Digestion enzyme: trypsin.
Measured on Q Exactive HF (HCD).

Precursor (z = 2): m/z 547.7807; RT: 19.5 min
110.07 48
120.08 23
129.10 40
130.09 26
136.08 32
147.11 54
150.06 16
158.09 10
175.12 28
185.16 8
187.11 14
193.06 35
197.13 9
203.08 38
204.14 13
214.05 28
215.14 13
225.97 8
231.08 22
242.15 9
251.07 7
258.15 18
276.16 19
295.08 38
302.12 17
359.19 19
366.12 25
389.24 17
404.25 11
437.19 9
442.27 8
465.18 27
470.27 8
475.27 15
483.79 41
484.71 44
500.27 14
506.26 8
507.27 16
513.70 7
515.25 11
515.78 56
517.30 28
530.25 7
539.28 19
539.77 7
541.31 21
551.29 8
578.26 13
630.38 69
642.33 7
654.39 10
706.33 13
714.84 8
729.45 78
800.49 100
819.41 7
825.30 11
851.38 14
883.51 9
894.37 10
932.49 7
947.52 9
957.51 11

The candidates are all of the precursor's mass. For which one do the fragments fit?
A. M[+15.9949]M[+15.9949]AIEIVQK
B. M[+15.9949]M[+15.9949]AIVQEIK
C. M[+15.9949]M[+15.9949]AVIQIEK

It's C: M[+15.9949]M[+15.9949]AVIQIEK.

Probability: 0.99
Interpreted peaks: y1 147.11, y2 276.16, y3 389.24, y4 517.30, y5 630.38, y6 729.45, y7 800.49, y8 947.52, b2 295.08, b3 366.12, b4 465.18, b5 578.26, b6 706.33, b7 819.41, y1-H2O 129.10, y1-NH3 130.09, y2-H2O 258.15, y4-NH3 500.27, b2-CH4SO 231.08, b3-CH4SO 302.12, b6-CH4SO 642.33, a4 437.19, prec-CH4SO++ 515.78, prec-NH3++ 539.28, internal IQ 242.15